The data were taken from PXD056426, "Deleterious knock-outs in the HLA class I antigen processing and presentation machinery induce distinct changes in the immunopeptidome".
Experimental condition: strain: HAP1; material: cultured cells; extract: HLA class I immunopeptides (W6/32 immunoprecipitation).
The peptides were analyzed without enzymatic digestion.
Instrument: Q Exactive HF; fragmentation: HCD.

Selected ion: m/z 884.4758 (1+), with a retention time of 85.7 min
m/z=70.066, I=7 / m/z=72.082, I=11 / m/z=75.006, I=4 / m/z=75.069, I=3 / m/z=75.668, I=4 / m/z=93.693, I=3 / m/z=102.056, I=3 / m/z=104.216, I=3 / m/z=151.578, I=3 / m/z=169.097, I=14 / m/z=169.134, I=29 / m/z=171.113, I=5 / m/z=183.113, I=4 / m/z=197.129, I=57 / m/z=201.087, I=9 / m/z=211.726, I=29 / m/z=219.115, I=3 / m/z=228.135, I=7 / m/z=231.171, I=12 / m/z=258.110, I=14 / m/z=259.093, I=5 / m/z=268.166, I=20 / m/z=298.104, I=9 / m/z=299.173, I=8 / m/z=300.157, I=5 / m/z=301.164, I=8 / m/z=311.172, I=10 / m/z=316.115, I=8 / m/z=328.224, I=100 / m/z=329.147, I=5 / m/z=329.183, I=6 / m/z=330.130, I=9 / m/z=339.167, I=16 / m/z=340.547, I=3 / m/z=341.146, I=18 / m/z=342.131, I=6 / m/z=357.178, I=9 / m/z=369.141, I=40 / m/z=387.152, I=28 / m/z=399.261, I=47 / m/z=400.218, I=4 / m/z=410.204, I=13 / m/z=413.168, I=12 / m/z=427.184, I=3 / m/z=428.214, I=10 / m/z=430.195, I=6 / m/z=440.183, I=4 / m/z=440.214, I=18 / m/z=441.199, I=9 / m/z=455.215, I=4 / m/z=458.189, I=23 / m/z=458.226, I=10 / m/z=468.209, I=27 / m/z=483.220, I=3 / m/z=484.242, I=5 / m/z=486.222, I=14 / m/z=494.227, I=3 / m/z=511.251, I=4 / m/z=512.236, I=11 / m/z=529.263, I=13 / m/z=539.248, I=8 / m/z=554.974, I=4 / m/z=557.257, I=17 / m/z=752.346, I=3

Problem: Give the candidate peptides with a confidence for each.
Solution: EEGAVAPVL
Confidence: 99%

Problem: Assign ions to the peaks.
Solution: P immonium = 70.066, V immonium = 72.082, a(1)+ = 102.056, int AP = 169.097, int PV-CO = 169.134, int AV = 171.113, int PV = 197.129, int GAV = 228.135, y(2)+ = 231.171, int EGA = 258.110, b(2)+ = 259.093, int VAP = 268.166, int GAVA = 299.173, b(3)+ = 316.115, y(3)+ = 328.224, int EGAV = 357.178, b(4)-H2O+ = 369.141, b(4)+ = 387.152, y(4)+ = 399.261, a(5)+ = 458.226, b(5)-H2O+ = 468.209, b(5)+ = 486.222, a(6)+ = 529.263, b(6)-H2O+ = 539.248, b(6)+ = 557.257

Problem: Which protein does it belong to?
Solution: Rho family-interacting cell polarization regulator 1 (RIPOR1, Q6ZS17), residues 433 to 441.

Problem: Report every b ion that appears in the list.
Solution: b2, b3, b4, b5 and b6.

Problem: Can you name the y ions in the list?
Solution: y2, y3 and y4.

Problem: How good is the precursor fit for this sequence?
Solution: With a calculated m/z of 884.4724, the error comes to +3.9 ppm.